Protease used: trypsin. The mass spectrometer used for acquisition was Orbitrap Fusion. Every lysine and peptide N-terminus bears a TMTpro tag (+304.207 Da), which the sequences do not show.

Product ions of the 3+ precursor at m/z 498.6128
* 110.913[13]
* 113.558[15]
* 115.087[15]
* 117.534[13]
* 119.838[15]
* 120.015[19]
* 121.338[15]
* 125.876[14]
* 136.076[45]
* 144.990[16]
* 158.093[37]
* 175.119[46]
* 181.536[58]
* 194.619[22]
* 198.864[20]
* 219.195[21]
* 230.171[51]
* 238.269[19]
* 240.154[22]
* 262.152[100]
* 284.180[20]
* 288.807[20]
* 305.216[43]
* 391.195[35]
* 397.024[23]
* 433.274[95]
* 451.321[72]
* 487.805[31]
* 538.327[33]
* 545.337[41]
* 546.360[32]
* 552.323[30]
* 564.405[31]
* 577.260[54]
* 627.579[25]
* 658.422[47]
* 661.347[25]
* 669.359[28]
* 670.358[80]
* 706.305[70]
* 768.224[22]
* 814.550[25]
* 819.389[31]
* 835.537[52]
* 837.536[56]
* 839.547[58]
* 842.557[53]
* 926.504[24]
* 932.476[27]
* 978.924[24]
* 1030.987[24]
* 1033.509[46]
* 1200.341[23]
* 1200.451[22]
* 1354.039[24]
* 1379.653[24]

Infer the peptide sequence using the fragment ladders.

Precursor m/z 498.6128 at 3+ works out to 1492.817 Da neutral mass.

y series, C-terminal end first, starting from the mass of water plus a proton (19.018):
y1 175.119: +156.101 = R
y2 262.152: +87.033 = S
y3 391.195: +129.043 = E
y? 577.260: +186.065 = perhaps W, or A + D, or E + G (order unknown)
y? 706.305: +129.045 = E
y? 819.389: +113.084 = L/I
y? 932.476: +113.087 = L/I
y? 1033.509: +101.033 = T
Delta mass, final y ion to intact peptide (MH+): 460.31 = R with the terminal +304.21

These steps get as far as RTLLE[gap 186.065]ESR, leaving the gaps open. Read L as L or I.

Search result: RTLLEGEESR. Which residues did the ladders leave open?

The gap of 186.065 is GE, calculated 186.064.
Calculated mass 1492.817 Da; observed 1492.817 Da.

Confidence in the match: firm, 99%
What each peak is: {"y1-17": 158.093, "y1": 175.119, "y2": 262.152, "whole tag": 305.216, "y3": 391.195, "b6^2": 487.805, "b2-17": 545.337, "b7^2": 552.323, "y5": 577.260, "b3-17": 658.422, "y6": 706.305, "y7": 819.389, "y8": 932.476, "y9": 1033.509}